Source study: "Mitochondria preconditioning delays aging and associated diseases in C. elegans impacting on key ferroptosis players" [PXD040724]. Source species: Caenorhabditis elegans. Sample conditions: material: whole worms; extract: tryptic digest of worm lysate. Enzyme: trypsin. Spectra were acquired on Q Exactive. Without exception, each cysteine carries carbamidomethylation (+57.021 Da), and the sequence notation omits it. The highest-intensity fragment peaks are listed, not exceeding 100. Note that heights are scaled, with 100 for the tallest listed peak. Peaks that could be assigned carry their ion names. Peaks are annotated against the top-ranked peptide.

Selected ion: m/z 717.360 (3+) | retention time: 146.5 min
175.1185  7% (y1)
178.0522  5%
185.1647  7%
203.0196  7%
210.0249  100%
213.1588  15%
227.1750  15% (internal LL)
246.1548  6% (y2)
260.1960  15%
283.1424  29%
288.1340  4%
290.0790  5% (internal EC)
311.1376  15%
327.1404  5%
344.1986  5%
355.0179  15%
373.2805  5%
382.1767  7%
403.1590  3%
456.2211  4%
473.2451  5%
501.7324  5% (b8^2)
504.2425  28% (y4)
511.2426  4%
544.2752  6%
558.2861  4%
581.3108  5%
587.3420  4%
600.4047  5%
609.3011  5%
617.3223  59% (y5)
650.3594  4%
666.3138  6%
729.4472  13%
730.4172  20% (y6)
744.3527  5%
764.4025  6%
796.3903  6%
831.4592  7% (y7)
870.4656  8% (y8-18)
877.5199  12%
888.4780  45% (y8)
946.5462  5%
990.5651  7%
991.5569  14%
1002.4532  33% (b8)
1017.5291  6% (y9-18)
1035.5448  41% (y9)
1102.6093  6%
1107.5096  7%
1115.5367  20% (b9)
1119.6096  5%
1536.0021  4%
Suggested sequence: IKENVECEIFGTLLEEAR
Confidence: 0.90
Theoretical neutral mass: 2149.0725 Da
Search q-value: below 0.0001
Organism: Caenorhabditis elegans
Measured neutral mass: 2149.058 Da